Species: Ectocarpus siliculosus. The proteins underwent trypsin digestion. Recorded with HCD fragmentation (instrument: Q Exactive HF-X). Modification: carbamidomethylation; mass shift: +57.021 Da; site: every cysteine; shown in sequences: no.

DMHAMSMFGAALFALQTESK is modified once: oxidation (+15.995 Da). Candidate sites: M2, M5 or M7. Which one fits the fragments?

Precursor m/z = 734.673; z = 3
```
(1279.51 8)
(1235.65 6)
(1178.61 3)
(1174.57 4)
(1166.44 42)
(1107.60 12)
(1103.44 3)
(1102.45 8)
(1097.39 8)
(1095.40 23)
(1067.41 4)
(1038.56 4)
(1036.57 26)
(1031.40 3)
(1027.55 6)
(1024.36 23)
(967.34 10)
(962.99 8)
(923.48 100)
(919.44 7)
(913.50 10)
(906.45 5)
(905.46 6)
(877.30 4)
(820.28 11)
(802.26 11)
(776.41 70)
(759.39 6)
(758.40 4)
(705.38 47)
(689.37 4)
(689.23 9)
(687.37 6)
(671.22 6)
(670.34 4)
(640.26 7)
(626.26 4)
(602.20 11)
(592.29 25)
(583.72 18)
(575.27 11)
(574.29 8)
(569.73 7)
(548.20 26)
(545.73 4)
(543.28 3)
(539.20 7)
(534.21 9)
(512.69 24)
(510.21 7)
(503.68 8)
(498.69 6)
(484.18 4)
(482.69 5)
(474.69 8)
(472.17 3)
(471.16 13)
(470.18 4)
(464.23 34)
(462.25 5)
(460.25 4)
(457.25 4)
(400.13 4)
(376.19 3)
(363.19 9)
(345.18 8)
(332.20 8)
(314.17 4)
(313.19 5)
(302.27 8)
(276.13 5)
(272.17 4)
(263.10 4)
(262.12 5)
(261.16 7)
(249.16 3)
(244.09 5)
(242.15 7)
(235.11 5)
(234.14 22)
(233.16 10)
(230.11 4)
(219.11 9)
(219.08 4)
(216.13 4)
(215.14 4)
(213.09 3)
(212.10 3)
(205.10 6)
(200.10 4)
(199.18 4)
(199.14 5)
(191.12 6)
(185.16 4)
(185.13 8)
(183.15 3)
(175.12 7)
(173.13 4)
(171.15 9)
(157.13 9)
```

A modification at M2 accounts for b3+ at 400.13 and b4+ at 471.16, whereas one at M5 does not. A modification at M2 accounts for b4+ at 471.16, b5+ at 602.20 and b6+ at 689.23, whereas one at M7 does not. site: M2 | peptide: DM[Oxidation]HAMSMFGAALFALQTESK.

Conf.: 0.99
Explained peaks:
- y8+, 923.48
- y7+, 776.41
- y6+, 705.38
- b11+, 1166.44
- y4+, 464.23
- b10++, 548.20
- y9+, 1036.57
- y5+, 592.29
- b9++, 512.69
- b9+, 1024.36
- b10+, 1095.40
- y2+, 234.14
- b11++, 583.72
- b4+, 471.16
- y10+, 1107.60
- y5-NH3+, 575.27
- b5+, 602.20
- b7-H2O+, 802.26
- b7+, 820.28
- int LF-CO, 233.16
- b8+, 967.34
- int FA, 219.11
- int AL-CO, 157.13
- b6+, 689.23
- y3+, 363.19
- int ALF, 332.20
- y5-H2O+, 574.29
- y3-H2O+, 345.18
- b12+, 1279.51
- int AL, 185.13
- b9-H2O++, 503.68
- b11-CH4SO+, 1102.45
- int LQ, 242.15
- b10-H2O++, 539.20
- b12++, 640.26
- int LF, 261.16
- b6-H2O+, 671.22
- y7-NH3+, 759.39
- int FA-CO, 191.12
- int FG, 205.10
- y8-H2O+, 905.46
- y6-H2O+, 687.37
- y12+, 1235.65
- int FGA, 276.13
- y8-NH3+, 906.45
- int ALQ, 313.19
- b8++, 484.18
- a10+, 1067.41
- int GAA, 200.10
- y2-H2O+, 216.13
- int MS, 219.08
- int QT, 230.11
- y7-H2O+, 758.40
- int FALQ, 460.25
- b3+, 400.13
- b10-CH4SO+, 1031.40
- int QT-H2O, 212.10